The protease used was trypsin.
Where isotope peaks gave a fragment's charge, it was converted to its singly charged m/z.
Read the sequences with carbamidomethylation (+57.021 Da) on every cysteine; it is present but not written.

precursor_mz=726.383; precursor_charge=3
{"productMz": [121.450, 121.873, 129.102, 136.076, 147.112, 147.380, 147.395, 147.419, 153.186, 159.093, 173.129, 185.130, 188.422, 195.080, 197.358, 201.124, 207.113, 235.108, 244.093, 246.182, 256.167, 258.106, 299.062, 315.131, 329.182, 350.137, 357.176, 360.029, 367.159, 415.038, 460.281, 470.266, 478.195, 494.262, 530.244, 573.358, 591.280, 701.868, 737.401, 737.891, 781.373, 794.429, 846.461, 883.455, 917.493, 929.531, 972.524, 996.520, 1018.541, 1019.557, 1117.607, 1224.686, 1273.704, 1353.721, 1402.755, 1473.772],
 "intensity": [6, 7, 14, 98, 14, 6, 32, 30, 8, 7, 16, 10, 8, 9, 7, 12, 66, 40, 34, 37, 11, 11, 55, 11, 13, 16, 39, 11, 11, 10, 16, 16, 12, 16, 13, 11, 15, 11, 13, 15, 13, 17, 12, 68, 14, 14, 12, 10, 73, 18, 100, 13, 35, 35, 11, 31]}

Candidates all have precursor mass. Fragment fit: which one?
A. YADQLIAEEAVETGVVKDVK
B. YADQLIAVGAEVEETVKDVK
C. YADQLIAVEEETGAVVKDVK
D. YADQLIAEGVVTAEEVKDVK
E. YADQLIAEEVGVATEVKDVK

D; YADQLIAEGVVTAEEVKDVK.

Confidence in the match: very strong
Marked peaks:
ion	m/z
y1-H2O	129.102
Imm-Y	136.076
y1	147.112
int. VT-CO	173.129
int. IA	185.130
int. VT	201.124
a2	207.113
b2	235.108
int. DQ	244.093
y2	246.182
int. GVV	256.167
int. ADQ	315.131
b3	350.137
int. DQL	357.176
int. DQLI	470.266
b4	478.195
b5	591.280
y13++	701.868
y14++	737.401
y7	846.461
y8	917.493
y9	1018.541
y10	1117.607
y12	1273.704
y13	1402.755
y14	1473.772